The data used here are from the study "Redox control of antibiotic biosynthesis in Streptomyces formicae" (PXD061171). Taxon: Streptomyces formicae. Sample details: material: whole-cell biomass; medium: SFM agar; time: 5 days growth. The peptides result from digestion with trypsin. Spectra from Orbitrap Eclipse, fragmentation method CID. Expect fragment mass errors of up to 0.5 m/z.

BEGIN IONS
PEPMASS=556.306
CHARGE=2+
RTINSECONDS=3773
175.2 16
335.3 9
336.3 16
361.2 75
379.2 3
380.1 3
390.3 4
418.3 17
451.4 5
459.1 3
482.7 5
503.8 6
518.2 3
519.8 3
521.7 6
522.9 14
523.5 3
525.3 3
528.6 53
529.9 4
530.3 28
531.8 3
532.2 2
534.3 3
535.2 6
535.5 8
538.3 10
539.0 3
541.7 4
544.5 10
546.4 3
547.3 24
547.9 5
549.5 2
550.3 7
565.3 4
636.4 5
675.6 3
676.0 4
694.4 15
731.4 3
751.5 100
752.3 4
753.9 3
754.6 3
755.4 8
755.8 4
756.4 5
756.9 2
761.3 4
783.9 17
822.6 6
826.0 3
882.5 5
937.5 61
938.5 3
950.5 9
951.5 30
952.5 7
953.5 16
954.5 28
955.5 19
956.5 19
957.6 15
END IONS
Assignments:
m/z 175.2: y1 +R
m/z 361.2: y3 +AD
m/z 694.4: y6 +FAD
m/z 418.3: b1 +(tmtpro)-I
m/z 565.3: b2 +F
m/z 636.4: b3 +A
m/z 751.5: b4 +D
m/z 822.6: b5 +A
m/z 937.5: b6 +D
m/z 459.1: y4-17
m/z 530.3: y5-17
m/z 390.3: a1
m/z 752.3: b4 M+1
m/z 938.5: b6 M+1
Leading candidate: (tmtpro)-IFADADR (prob. 98%)
Modified residues: a TMTpro tag on the N-terminus
Calculated mass: 1110.5994 Da
Share of listed intensity explained: 44%
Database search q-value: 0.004
From protein: Arogenate dehydrogenase (KY5_1658c, A0A291Q596)
Protein positions: 309-315
Order taken from the database: none